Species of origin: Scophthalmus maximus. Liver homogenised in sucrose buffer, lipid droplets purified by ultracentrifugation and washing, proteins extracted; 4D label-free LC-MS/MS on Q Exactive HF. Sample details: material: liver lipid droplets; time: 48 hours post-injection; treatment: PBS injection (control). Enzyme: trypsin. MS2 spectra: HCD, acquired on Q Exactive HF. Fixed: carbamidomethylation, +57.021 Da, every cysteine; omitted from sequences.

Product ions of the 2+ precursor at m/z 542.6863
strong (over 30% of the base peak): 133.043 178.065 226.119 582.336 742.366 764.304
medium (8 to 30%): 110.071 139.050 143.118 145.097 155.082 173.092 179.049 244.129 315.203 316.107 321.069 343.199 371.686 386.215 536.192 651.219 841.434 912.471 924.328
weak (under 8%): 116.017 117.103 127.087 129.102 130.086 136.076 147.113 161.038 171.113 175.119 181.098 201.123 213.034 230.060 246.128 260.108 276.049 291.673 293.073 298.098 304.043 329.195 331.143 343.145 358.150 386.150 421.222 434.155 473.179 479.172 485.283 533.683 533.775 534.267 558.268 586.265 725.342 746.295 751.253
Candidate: CCLDGYHC
Assignment confidence: very strong
Lower-ranked matches: none
Modifications: only the fixed ones | Elemental formula: C42H61N13O15S3 | Calculated mass: 1083.3572 Da | Bond coverage: 7 of 7 | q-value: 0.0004 | Residues the ladder does not order: none
Peak assignments: 110.071 = imm(H) | 133.043 = a1 | 136.076 = imm(Y) | 161.038 = y1-H2O | 179.049 = y1 | 293.073 = a2 | 298.098 = y2-H2O | 316.107 = y2 | 321.069 = b2 | 358.150 = internal GYH | 434.155 = b3 | 473.179 = internal DGYH | 479.172 = y3 | 533.683 = prec-H2O^2+ | 536.192 = y4 | 651.219 = y5 | 746.295 = y6-H2O | 751.253 = b6-H2O | 764.304 = y6 | 924.328 = y7